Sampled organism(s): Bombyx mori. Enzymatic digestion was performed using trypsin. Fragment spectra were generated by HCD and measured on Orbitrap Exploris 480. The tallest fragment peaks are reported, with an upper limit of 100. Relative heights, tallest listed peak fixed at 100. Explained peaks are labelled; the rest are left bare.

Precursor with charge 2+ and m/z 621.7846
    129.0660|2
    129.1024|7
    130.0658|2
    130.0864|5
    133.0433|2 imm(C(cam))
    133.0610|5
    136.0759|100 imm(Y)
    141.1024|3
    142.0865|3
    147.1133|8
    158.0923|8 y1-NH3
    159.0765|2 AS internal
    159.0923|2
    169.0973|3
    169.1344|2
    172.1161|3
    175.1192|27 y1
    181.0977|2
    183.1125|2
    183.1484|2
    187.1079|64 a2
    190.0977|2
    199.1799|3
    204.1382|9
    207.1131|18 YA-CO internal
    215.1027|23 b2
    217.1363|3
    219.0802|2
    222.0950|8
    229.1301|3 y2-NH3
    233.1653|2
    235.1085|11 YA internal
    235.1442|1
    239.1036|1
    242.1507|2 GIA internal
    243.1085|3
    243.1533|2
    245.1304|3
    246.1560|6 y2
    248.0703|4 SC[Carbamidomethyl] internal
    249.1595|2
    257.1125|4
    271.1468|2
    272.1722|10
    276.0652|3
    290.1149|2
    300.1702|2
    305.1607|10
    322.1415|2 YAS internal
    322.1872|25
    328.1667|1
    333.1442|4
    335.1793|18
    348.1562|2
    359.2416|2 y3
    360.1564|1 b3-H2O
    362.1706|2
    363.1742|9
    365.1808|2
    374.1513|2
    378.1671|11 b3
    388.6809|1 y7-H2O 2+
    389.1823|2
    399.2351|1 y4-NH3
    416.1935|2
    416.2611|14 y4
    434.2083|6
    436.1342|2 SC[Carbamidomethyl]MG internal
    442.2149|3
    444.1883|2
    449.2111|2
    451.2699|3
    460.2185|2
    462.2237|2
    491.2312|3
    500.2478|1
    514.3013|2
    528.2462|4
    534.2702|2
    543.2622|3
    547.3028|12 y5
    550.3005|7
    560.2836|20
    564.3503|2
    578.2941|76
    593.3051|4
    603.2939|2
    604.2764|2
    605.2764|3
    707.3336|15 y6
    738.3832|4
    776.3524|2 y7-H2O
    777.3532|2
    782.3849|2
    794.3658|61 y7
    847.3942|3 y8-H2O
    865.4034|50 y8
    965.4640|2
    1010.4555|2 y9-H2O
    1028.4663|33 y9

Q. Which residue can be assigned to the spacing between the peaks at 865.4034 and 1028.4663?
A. Difference 163.0629, in line with tyrosine (Y) (residue mass 163.0633).

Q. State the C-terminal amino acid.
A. That is arginine (R).

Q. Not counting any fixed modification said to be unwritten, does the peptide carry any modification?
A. Yes, list carbamidomethylation on C6.

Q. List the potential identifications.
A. DVYASC[Carbamidomethyl]MGIAR (99%)

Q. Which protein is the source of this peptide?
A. Cytosol aminopeptidase domain-containing protein (A0A8R2M479), residues 143 to 153; it is shared, with other genes numbering 2.

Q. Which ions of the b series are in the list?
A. b2 and b3.

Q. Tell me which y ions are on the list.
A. y1, y2, y3, y4, y5, y6, y7, y8 and y9.